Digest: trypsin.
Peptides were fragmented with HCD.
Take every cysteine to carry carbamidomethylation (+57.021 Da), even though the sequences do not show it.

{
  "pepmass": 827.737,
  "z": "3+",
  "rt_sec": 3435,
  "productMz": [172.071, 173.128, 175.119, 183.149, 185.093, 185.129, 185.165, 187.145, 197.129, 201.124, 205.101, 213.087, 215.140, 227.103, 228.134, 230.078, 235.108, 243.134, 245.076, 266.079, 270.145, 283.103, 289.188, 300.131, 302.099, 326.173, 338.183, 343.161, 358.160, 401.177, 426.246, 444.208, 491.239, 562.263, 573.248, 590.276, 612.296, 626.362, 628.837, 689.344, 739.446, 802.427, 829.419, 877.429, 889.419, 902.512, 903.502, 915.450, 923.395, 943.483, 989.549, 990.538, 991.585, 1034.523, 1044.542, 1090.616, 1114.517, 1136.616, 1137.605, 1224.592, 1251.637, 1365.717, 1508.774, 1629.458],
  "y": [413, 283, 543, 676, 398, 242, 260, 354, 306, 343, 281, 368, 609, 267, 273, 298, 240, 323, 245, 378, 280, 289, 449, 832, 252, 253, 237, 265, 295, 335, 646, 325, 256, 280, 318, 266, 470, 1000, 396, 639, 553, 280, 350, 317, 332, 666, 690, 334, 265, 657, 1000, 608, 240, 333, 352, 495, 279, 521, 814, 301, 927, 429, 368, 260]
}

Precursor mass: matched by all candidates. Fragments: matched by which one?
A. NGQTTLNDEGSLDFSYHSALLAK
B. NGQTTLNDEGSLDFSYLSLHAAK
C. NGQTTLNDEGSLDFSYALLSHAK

B, i.e. NGQTTLNDEGSLDFSYLSLHAAK.

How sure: 99%
Ions assigned: 172.071 = b2, 201.124 = y2-NH3, 283.103 = b3-NH3, 289.188 = y3, 300.131 = b3, 302.099 = DEG internal, 338.183 = SLH internal, 343.161 = LND internal, 401.177 = b4, 426.246 = y4, 444.208 = TLND internal, 626.362 = y6, 739.446 = y7, 902.512 = y8, 989.549 = y9, 1136.616 = y10, 1251.637 = y11, 1508.774 = y14